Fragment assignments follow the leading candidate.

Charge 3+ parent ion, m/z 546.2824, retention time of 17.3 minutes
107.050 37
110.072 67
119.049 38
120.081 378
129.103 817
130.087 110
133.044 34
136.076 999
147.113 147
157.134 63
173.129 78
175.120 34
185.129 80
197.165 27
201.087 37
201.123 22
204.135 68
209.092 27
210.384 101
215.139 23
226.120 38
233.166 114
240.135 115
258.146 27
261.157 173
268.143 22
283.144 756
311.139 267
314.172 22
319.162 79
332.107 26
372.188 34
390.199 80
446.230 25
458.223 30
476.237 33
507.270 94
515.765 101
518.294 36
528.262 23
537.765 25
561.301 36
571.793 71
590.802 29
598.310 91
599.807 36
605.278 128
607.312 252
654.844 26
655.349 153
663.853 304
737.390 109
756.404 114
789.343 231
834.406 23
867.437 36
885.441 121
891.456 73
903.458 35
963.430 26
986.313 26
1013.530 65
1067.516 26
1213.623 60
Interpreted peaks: Imm-Y (136.076); y1-H2O (129.103); a2 (283.144); Imm-F (120.081); y11^2 (663.853); b2 (311.139); y10^2 (607.312); y2 (261.157); y5 (655.349); y1 (147.113); y7 (885.441); internal EK-H2O (240.135); y6 (756.404); y1-NH3 (130.087); y12^2 (737.390); y8^2 (507.270); y10-H2O^2 (598.310); y3 (390.199); internal IA (185.129); y9^2 (571.793); Imm-H (110.072); y8 (1013.530); internal IA-CO (157.134); y10 (1213.623); internal AE (201.087); y4 (518.294); y7-H2O (867.437); y3-H2O (372.188); internal AEKE (458.223); internal EK (258.146); y11-H2O^2 (654.844); internal IAE (314.172)
First choice: YFIAEKETHKENK - 99%
Modified residues: none | Calculated mass: 1635.8257 Da | Matched intensity: 78% | Source protein: Fructose-1,6-bisphosphatase class 3 (fbp, Q18B55) | Residues: 501-513 | Protein's organism: Clostridioides difficile | Precursor neutral mass: 1635.825 Da | Residues the ladder does not order: none

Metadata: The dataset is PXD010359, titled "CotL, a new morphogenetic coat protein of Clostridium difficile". Taxon: Clostridioides difficile 630. Protein cleavage by trypsin. MS/MS on Q Exactive HF, fragmentation by HCD.